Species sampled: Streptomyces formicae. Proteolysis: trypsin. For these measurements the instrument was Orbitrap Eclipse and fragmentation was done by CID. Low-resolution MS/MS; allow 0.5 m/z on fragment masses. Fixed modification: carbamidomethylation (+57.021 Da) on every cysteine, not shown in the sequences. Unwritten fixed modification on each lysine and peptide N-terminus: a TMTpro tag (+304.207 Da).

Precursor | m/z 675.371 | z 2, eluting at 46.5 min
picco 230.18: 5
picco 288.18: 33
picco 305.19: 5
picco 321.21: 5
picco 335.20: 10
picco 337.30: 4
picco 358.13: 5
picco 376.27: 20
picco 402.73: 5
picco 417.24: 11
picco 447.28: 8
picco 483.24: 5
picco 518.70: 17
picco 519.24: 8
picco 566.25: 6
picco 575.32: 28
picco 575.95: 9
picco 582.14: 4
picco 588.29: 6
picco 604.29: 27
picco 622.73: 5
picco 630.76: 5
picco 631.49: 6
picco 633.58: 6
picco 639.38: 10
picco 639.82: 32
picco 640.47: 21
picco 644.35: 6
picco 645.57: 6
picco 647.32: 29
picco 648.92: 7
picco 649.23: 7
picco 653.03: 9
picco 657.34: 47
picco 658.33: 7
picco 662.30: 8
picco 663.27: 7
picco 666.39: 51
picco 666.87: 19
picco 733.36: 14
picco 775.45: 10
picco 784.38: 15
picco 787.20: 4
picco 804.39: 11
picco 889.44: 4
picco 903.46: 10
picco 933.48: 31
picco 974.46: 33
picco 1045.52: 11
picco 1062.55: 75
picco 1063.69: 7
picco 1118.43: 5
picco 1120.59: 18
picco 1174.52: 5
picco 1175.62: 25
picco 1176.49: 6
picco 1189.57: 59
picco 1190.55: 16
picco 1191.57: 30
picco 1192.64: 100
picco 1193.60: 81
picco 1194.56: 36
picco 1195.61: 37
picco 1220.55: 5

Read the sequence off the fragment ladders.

With m/z 675.371 and charge 2+, the precursor has a neutral mass of 1348.727 Da.

With water plus a proton (19.018) as the starting point, the y ladder from the C-terminus reads:
y2 288.18: +269.16 = a mass that would fit L/I + R
y3 417.24: +129.06 = E
y? 775.45: +358.21 = a gap that this step does not resolve
y? 903.46: +128.01 = Q
y? 974.46: +71.00 = A
Gap from the last y ion to MH+: 375.27 = A with the terminal +304.21

The b-ion series, read from the N-terminus, with a start of 1.007 (one proton):
b1 376.27: +375.26 = A with the terminal +304.21
b2 447.28: +71.01 = A
b3 575.32: +128.04 = Q
b4 662.30: +86.98 = S
b5 733.36: +71.06 = A
b6 804.39: +71.03 = A
b7 933.48: +129.09 = E
b8 1062.55: +129.07 = E
b9 1175.62: +113.07 = L/I
From the last b ion to the whole peptide (MH+, less water): 156.10 = R

The matching peptide is AAQSAAEELR; 1348.727 Da is its calculated mass. Telling L from I takes more than these masses.

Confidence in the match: 99%
Fragment annotation:
| m/z | ion |
|---|---|
| 288.18 | y2 |
| 376.27 | b1 |
| 417.24 | y3 |
| 447.28 | b2 |
| 575.32 | b3 |
| 644.35 | b4-18 |
| 662.30 | b4 |
| 666.39 | p-18^2+ |
| 733.36 | b5 |
| 775.45 | y7 |
| 804.39 | b6 |
| 903.46 | y8 |
| 933.48 | b7 |
| 974.46 | y9 |
| 1045.52 | b8-17 |
| 1062.55 | b8 |
| 1063.69 | b8 13C |
| 1175.62 | b9 |
| 1176.49 | b9 13C |